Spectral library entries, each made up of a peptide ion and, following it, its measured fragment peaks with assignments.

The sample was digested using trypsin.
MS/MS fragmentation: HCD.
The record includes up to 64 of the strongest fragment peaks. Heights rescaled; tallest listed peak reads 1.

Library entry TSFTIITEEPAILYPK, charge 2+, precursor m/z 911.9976
155.046:0.16
171.078:0.10 (b2-H2O)
172.072:0.48
175.120:0.10
176.107:0.09
189.087:0.15 (b2)
200.140:0.13
201.125:0.12
207.113:0.12
215.140:0.13
221.129:0.11
228.136:0.13
231.114:0.16
233.165:0.24
244.167:0.31 (y2)
249.125:0.23
261.161:0.15
274.119:0.26
277.158:0.09
291.144:0.10
318.145:0.26 (b3-H2O)
319.141:0.51
336.158:0.10 (b3)
387.200:0.11
391.199:0.29
407.228:0.27 (y3)
419.194:0.34 (b4-H2O)
437.206:0.29 (b4)
504.285:0.17
514.266:0.10
520.317:0.10 (y4)
522.292:0.11 (a5)
532.278:0.19 (b5-H2O)
535.269:0.23
550.284:0.12 (b5)
641.316:0.10
650.293:0.17
754.404:0.10
763.377:0.23
764.385:0.23
769.507:0.11
798.445:0.09
799.446:0.15
801.489:0.21 (y7)
878.465:0.11
884.540:1.00
917.461:0.09
930.529:0.20 (y8)
947.489:0.21
1038.479:0.20
1059.564:0.18 (y9)
1061.525:0.12
1062.512:0.11
1063.527:0.15
1137.553:0.19
1149.559:0.21
1150.556:0.33
1151.557:0.34
1160.622:0.54 (y10)
1208.584:0.30
1273.711:0.39 (y11)
1321.665:0.26
1392.699:0.09
1434.763:0.14
Estimated confidence: high, 99%

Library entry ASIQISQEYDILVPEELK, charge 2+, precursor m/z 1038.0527
173.129:0.03
213.160:0.03 (internal-LV)
214.157:0.03 (internal-IQ-CO)
227.104:0.03 (internal-PE)
242.151:0.13 (internal-IQ)
244.167:0.03 (a3)
254.151:0.15 (b3-H2O)
260.198:0.04 (y2)
267.149:0.11
272.162:0.05 (b3)
277.118:0.03
289.188:0.05
295.146:0.07
311.173:0.04 (internal-SIQ-H2O)
320.125:0.03
329.184:0.04 (internal-SIQ)
356.148:0.13 (internal-PEE)
371.229:0.04 (y3-H2O)
382.210:0.05 (b4-H2O)
389.240:0.05 (y3)
400.219:0.14 (b4)
407.155:0.03
424.184:0.03
469.234:0.09 (internal-PEEL)
485.310:0.03 (a5)
493.207:0.04
495.295:0.04 (b5-H2O)
513.305:0.04 (b5)
562.271:0.03
597.327:0.03 (y5-H2O)
615.336:1.00 (y5)
714.402:0.10 (y6)
736.316:0.04
827.486:0.07 (y7)
849.410:0.03
850.406:0.04
857.443:0.03 (b8)
880.461:0.05
940.572:0.03 (y8)
944.456:0.12
948.476:0.04
949.468:0.03
1045.491:0.04
1046.508:0.03
1055.603:0.04 (y9)
1068.528:0.05
1128.566:0.04
1132.526:0.06
1135.519:0.03 (b10)
1218.675:0.06 (y10)
1219.659:0.04
1245.616:0.03
1249.630:0.03
1347.721:0.05 (y11)
1353.686:0.03
1417.673:0.05
1476.741:0.03
1545.774:0.02 (y13-NH3)
1562.819:0.13 (y13)
1563.795:0.13
1564.746:0.05
1649.742:0.03
1675.879:0.03 (y14)
1676.879:0.06
Estimated confidence: high, 99%

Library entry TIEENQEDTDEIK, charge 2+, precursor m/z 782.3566
184.652:0.05
187.145:1.00 (a2)
210.026:0.12
215.140:0.32 (b2)
243.108:0.06 (internal-NQ)
605.325:0.09
720.343:0.17 (y6)
849.382:0.18 (y7)
871.555:0.06
977.458:0.08
1092.488:0.08
1220.529:0.16 (y10)
1349.574:0.25 (y11)
Estimated confidence: high, 99%